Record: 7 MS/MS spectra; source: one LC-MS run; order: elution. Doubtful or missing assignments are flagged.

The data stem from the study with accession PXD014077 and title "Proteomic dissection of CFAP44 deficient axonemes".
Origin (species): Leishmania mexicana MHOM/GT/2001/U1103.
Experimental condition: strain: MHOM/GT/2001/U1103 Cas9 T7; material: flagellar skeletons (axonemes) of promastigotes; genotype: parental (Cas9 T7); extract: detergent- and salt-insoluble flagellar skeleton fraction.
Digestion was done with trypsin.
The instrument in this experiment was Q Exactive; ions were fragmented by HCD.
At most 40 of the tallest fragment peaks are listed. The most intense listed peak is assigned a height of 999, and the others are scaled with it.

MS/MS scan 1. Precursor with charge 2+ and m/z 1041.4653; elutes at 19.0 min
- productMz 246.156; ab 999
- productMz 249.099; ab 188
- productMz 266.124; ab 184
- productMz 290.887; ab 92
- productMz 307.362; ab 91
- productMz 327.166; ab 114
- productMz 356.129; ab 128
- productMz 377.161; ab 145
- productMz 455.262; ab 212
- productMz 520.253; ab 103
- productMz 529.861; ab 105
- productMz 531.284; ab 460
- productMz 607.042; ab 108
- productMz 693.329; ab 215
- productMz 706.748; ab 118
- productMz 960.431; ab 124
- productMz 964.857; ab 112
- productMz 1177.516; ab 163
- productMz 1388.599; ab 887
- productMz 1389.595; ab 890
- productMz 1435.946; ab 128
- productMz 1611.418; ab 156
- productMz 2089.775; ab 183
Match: EAVQHQPDSEEAGGDAVDAR with an M+1 precursor
Certainty: tentative, 60%
Alternatives: anything else (tentative, 40%)
Observed mass: 2080.916 Da (M+1 peak)
Assignments: y2 (246.156), y5 (531.284), y10 (960.431), y14 (1388.599), b6 (693.329), internal QH (266.124), y14 iso1 (1389.595)

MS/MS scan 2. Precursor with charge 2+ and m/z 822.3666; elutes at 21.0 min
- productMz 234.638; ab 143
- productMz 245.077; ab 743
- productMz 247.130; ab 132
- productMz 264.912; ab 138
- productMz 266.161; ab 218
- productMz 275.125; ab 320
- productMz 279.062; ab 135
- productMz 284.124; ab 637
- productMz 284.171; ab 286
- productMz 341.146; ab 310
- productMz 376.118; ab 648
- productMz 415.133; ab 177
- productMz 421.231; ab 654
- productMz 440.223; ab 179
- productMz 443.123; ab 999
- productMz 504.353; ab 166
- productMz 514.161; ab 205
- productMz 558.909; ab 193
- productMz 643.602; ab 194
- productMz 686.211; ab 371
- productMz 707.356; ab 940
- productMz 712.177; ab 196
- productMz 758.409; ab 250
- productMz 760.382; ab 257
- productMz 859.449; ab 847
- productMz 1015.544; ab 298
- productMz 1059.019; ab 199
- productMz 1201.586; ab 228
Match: C(pyrocam)SDPADGVVTTHHHK
Certainty: tentative, 55%
Alternatives: C(pyrocam)SPDADGVVTTHHHK (speculative, 20%); anything else (speculative, 25%)
The peaks leave doubt about the order of one residue pair.
Observed mass: 1642.719 Da
Assignments for the leading candidate: y2 (284.171), y3 (421.231), y6 (760.382), y7 (859.449), y9 (1015.544), y11 (1201.586), y13^2 (707.356), b4 (443.123), b5 (514.161), b7 (686.211), y2-H2O (266.161), internal HH-CO (247.130), internal HH (275.125), internal DPA (284.124), internal PADG (341.146)

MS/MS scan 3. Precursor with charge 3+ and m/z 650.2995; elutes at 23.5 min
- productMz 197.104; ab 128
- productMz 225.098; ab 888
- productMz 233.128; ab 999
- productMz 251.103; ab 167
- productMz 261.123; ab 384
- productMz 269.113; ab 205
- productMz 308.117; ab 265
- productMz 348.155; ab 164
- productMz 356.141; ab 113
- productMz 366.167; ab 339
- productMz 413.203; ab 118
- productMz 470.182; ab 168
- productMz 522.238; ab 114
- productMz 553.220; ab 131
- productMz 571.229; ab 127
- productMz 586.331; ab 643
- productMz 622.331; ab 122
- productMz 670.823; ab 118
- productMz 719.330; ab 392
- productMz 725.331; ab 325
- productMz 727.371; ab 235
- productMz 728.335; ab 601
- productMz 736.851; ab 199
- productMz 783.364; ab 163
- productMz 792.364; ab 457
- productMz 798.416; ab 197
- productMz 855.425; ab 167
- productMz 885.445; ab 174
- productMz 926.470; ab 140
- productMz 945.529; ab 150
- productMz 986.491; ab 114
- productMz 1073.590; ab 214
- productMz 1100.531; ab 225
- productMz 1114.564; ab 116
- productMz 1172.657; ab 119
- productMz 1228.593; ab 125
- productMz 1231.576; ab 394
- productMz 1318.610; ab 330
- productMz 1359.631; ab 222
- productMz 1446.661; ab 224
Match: HSMNTSAGTRPTVDQPYS
Certainty: firm, 99%
Bonds covered: 9 of 17
Protein's organism: Leishmania mexicana
Observed mass: 1947.877 Da
Assignments: y2 (269.113), y3 (366.167), b2 (225.098), b3 (356.141), b4 (470.182), b5 (571.229), b10^2 (522.238), b13^2 (670.823), b14^2 (728.335), b15^2 (792.364), y2-H2O (251.103), y3-H2O (348.155), b5-H2O (553.220), b14-H2O^2 (719.330), b15-H2O^2 (783.364), a2 (197.104), internal PY-CO (233.128), internal PY (261.123), internal PTVD (413.203)

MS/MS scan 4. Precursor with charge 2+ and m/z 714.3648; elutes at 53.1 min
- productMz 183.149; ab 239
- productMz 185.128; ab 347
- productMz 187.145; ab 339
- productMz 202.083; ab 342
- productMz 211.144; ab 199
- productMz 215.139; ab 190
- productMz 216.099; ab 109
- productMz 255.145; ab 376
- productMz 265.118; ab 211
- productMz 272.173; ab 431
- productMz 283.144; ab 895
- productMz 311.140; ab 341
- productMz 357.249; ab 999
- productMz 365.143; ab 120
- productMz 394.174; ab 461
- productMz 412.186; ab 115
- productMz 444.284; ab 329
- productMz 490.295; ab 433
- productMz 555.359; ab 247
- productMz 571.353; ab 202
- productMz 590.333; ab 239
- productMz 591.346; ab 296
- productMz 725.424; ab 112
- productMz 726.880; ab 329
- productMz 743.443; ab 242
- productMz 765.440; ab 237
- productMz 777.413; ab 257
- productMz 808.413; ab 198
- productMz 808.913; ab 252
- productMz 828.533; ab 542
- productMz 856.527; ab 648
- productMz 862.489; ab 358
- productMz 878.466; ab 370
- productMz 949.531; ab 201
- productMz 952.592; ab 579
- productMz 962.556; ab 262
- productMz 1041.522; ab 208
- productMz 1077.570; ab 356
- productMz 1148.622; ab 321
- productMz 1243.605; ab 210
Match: AISNYTADFSPLK with an M+1 precursor
Certainty: firm, 98%
Bonds covered: 7 of 12
Protein's organism: Leishmania mexicana
Observed mass: 1426.715 Da (M+1 peak)
Assignments: y3 (357.249), y4 (444.284), y5 (591.346), y7 (777.413), y8 (878.466), y9 (1041.522), b2 (185.128), internal SNY (365.143)

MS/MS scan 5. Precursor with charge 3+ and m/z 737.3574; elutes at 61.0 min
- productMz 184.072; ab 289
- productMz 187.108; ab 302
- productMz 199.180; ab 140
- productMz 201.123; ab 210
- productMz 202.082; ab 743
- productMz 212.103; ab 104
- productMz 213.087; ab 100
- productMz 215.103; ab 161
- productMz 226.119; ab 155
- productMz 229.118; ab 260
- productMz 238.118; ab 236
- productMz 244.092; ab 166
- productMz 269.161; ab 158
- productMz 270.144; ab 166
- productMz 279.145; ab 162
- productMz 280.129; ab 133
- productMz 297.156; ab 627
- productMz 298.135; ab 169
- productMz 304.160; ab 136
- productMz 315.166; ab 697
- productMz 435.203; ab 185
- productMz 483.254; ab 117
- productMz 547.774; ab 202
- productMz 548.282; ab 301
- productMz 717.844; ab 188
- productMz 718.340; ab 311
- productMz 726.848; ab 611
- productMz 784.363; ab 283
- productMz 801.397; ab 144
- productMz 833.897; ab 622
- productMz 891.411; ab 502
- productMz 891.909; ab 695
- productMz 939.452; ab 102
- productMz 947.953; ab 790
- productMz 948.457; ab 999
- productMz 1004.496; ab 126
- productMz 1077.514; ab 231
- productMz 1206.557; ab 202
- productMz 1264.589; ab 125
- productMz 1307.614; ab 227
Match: NSILDVDQTEEFNRLMER with an M+1 precursor
Certainty: firm, 99%
Bonds covered: 11 of 17
Protein's organism: Leishmania mexicana
Observed mass: 2209.050 Da (M+1 peak)
Assignments: y2 (304.160), y3 (435.203), y4 (548.282), y7^2 (483.254), y8^2 (547.774), y11^2 (726.848), y12^2 (784.363), y13^2 (833.897), y14^2 (891.411), y15^2 (947.953), y16^2 (1004.496), b2 (202.082), b3 (315.166), y6-NH3 (801.397), y8-NH3 (1077.514), y9-NH3 (1206.557), y10-NH3 (1307.614), y11-H2O^2 (717.844), y11-NH3^2 (718.340), b2-H2O (184.072), b3-H2O (297.156), internal DV-CO (187.108), internal SI (201.123), internal DV (215.103), internal LD (229.118), internal DQ (244.092), y14^2 iso1 (891.909), y15^2 iso1 (948.457)

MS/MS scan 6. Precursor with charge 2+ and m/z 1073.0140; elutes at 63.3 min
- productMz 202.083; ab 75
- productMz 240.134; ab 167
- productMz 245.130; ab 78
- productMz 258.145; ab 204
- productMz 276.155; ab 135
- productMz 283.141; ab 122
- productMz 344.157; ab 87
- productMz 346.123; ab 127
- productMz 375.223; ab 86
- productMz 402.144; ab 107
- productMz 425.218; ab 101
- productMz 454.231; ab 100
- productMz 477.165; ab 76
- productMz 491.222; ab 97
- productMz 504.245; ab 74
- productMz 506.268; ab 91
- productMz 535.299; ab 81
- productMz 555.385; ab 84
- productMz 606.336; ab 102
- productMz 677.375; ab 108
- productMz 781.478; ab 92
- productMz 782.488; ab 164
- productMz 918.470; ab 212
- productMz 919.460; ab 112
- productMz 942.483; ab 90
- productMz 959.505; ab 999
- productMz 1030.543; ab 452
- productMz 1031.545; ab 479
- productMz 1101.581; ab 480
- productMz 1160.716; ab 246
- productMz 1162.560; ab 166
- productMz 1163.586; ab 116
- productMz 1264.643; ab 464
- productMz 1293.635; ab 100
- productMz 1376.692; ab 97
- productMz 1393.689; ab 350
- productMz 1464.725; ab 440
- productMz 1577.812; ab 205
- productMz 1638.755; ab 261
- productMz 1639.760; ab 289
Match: FSSGGMLAEYAAPNAAANFVR with an M+1 precursor
Certainty: firm, 99%
Bonds covered: 10 of 20
Protein's organism: Leishmania mexicana
Observed mass: 2144.013 Da (M+1 peak)
Assignments: y4 (535.299), y5 (606.336), y6 (677.375), y9 (959.505), y10 (1030.543), y11 (1101.581), y12 (1264.643), y13 (1393.689), y14 (1464.725), y15 (1577.812), y9-NH3 (942.483), internal SGG (202.083), internal AAP (240.134), internal ML (245.130), internal APN (283.141), internal PNAAA (425.218), y10 iso1 (1031.545)

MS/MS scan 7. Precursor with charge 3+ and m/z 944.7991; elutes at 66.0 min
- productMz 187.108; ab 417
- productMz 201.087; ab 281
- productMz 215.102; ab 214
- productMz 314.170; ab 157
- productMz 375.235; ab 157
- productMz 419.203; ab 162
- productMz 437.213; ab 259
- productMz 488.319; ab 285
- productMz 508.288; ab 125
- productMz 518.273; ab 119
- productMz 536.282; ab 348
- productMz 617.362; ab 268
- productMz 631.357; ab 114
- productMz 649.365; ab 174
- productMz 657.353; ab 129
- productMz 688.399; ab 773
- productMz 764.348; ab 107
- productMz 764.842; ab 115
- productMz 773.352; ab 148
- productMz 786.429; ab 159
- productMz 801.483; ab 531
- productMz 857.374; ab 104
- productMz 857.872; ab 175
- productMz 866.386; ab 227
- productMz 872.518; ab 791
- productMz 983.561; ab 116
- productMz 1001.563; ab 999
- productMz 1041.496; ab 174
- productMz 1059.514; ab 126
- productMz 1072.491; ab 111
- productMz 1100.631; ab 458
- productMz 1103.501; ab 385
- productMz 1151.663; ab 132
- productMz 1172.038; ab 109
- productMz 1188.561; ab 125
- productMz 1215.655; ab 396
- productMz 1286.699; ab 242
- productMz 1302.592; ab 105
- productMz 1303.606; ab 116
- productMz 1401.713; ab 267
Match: EAVHVLHGSEENQDADVEAIAEILSR with an M+1 precursor
Certainty: firm, 99%
Bonds covered: 19 of 25
Protein's organism: Leishmania mexicana
Observed mass: 2831.375 Da (M+1 peak)
Assignments: y3 (375.235), y4 (488.319), y5 (617.362), y6 (688.399), y7 (801.483), y8 (872.518), y9 (1001.563), y10 (1100.631), y11 (1215.655), y12 (1286.699), y13 (1401.713), b2 (201.087), b4 (437.213), b5 (536.282), b6 (649.365), b7 (786.429), b10 (1059.514), b11 (1188.561), b12 (1302.592), b14^2 (773.352), b16^2 (866.386), b20^2 (1072.491), y9-H2O (983.561), b4-H2O (419.203), b5-H2O (518.273), b6-H2O (631.357), b14-H2O^2 (764.348), b14-NH3^2 (764.842), b16-H2O^2 (857.374), b16-NH3^2 (857.872), a5 (508.288), internal DV-CO (187.108), internal DV (215.102), internal EAI (314.170), b12 iso1 (1303.606)